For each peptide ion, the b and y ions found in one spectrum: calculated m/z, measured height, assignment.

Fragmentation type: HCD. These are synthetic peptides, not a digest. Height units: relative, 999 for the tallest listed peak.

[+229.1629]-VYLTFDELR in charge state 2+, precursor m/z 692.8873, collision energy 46
BEGIN PEAKS
(175.119, 999) <y1>
(288.203, 729) <y2>
(329.239, 649) <b1>
(417.246, 460) <y3>
(492.302, 619) <b2>
(532.273, 50) <y4>
(605.386, 340) <b3>
(679.341, 50) <y5>
(706.434, 240) <b4>
(780.389, 60) <y6>
(853.502, 20) <b5>
(893.473, 50) <y7>
(968.529, 180) <b6>
(1056.536, 80) <y8>
(1097.572, 10) <b7>
END PEAKS

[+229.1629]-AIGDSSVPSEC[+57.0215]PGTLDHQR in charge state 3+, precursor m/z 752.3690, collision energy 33
BEGIN PEAKS
(175.119, 60) <y1>
(220.622, 10) <y3^2>
(301.207, 50) <b1>
(303.178, 60) <y2>
(385.201, 20) <y6^2>
(413.712, 30) <y7^2>
(414.291, 80) <b2>
(440.236, 370) <y3>
(462.238, 370) <y8^2>
(471.313, 30) <b3>
(542.254, 190) <y9^2>
(555.263, 100) <y4>
(586.340, 210) <b4>
(606.775, 40) <y10^2>
(650.291, 60) <y11^2>
(668.347, 80) <y5>
(673.372, 130) <b5>
(698.817, 749) <y12^2>
(748.352, 30) <y13^2>
(760.404, 829) <b6>
(769.395, 60) <y6>
(826.417, 120) <y7>
(859.472, 999) <b7>
(923.469, 769) <y8>
(1043.557, 20) <b9>
(1083.500, 150) <y9>
(1172.600, 60) <b10>
(1212.543, 40) <y10>
(1299.575, 70) <y11>
(1332.630, 40) <b11>
(1396.627, 170) <y12>
END PEAKS

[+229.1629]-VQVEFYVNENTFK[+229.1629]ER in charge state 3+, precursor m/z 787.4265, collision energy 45
BEGIN PEAKS
(175.119, 360) <y1>
(304.162, 60) <y2>
(329.239, 519) <b1>
(404.748, 20) <y4^2>
(455.271, 20) <y5^2>
(457.297, 809) <b2>
(512.293, 30) <y6^2>
(556.366, 400) <b3>
(633.836, 10) <y8^2>
(661.419, 30) <y3>
(683.370, 20) <y9^2>
(685.408, 999) <b4>
(808.488, 60) <y4>
(832.477, 470) <b5>
(909.536, 40) <y5>
(995.540, 150) <b6>
(1023.578, 70) <y6>
(1093.580, 30) <b14^2>
(1094.608, 40) <b7>
(1152.621, 40) <y7>
(1208.651, 30) <b8>
(1266.664, 90) <y8>
(1365.732, 50) <y9>
(1528.796, 30) <y10>
(1675.864, 20) <y11>
(1804.907, 10) <y12>
END PEAKS

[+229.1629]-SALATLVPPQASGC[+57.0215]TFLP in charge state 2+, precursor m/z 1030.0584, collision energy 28
BEGIN PEAKS
(229.155, 20) <y2>
(501.323, 20) <b3>
(572.361, 30) <b4>
(673.408, 30) <b5>
(786.492, 160) <b6>
(885.561, 999) <b7>
(1174.556, 170) <y11>
(1207.725, 10) <b10>
(1278.762, 10) <b11>
END PEAKS

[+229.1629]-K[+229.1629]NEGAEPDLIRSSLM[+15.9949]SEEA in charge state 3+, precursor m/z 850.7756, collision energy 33
BEGIN PEAKS
(219.098, 70) <y2>
(294.218, 50) <b1^2>
(351.239, 70) <b2^2>
(415.760, 280) <b3^2>
(435.172, 20) <y4>
(444.271, 190) <b4^2>
(479.790, 280) <b5^2>
(544.311, 999) <b6^2>
(587.428, 80) <b1>
(592.837, 70) <b7^2>
(650.351, 539) <b8^2>
(706.893, 160) <b9^2>
(763.435, 150) <b10^2>
(841.486, 50) <b11^2>
(887.535, 30) <b4>
(928.518, 30) <b13^2>
(958.572, 60) <b5>
(985.060, 60) <b14^2>
(1058.577, 60) <b15^2>
(1087.615, 130) <b6>
(1166.615, 170) <b17^2>
(1251.625, 30) <y11>
(1299.694, 40) <b8>
(1463.705, 40) <y13>
END PEAKS

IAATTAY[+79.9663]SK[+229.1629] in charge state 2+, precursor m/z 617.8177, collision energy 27
BEGIN PEAKS
(185.128, 420) <b2>
(256.166, 360) <b3>
(357.213, 300) <b4>
(376.276, 340) <y1>
(389.191, 210) <y4^2>
(439.715, 480) <y5^2>
(463.308, 579) <y2>
(490.239, 450) <y6^2>
(525.757, 430) <y7^2>
(706.337, 999) <y3>
(777.375, 959) <y4>
(878.422, 949) <y5>
(979.470, 210) <y6>
(1050.507, 160) <y7>
END PEAKS

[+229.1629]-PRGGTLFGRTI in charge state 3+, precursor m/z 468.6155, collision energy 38
BEGIN PEAKS
(132.102, 140) <y1>
(233.150, 190) <y2>
(242.166, 230) <b2^2>
(270.676, 40) <b3^2>
(297.174, 80) <y5^2>
(299.187, 30) <b4^2>
(349.711, 150) <b5^2>
(389.251, 40) <y3>
(404.240, 20) <y7^2>
(406.253, 370) <b6^2>
(446.272, 559) <y4>
(479.787, 330) <b7^2>
(508.298, 330) <b8^2>
(593.341, 999) <y5>
(698.415, 50) <b5>
(706.425, 210) <y6>
(807.472, 40) <y7>
(811.499, 100) <b6>
(864.494, 40) <y8>
(921.515, 110) <y9>
(958.567, 20) <b7>
(1015.589, 30) <b8>
END PEAKS

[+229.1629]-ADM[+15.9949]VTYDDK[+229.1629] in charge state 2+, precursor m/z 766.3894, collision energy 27
BEGIN PEAKS
(301.207, 160) <b1>
(376.276, 999) <y1>
(416.234, 659) <b2>
(491.303, 649) <y2>
(563.270, 70) <b3>
(606.330, 80) <y3>
(662.338, 140) <b4>
(763.386, 80) <b5>
(769.393, 120) <y4>
(870.441, 160) <y5>
(969.509, 70) <y6>
(1041.476, 310) <b7>
(1116.544, 210) <y7>
(1156.503, 310) <b8>
END PEAKS

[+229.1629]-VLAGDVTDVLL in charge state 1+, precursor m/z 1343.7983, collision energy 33
BEGIN PEAKS
(329.239, 490) <b1>
(442.323, 470) <b2>
(513.360, 370) <b3>
(570.381, 120) <b4>
(685.408, 999) <b5>
(784.477, 300) <b6>
(885.524, 130) <b7>
(1000.551, 879) <b8>
(1099.620, 370) <b9>
(1212.704, 200) <b10>
END PEAKS

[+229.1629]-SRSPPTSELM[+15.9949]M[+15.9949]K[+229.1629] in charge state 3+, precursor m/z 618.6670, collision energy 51
BEGIN PEAKS
(237.155, 658) <b2^2>
(280.671, 122) <b3^2>
(317.202, 341) <b1>
(329.198, 97) <b4^2>
(376.276, 999) <y1>
(377.724, 219) <b5^2>
(428.248, 97) <b6^2>
(471.764, 292) <b7^2>
(473.303, 536) <b2>
(536.285, 609) <b8^2>
(560.335, 195) <b3>
(592.827, 97) <b9^2>
(855.489, 49) <b6>
(942.521, 97) <b7>
(1071.563, 244) <b8>
(1184.647, 24) <b9>
END PEAKS

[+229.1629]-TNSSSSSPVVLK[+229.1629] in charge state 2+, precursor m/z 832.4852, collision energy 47
BEGIN PEAKS
(331.218, 490) <b1>
(376.276, 999) <y1>
(445.261, 410) <b2>
(489.360, 519) <y2>
(532.293, 320) <b3>
(588.428, 230) <y3>
(619.325, 350) <b4>
(706.357, 310) <b5>
(784.549, 130) <y5>
(793.389, 290) <b6>
(880.421, 340) <b7>
(1076.542, 70) <b9>
END PEAKS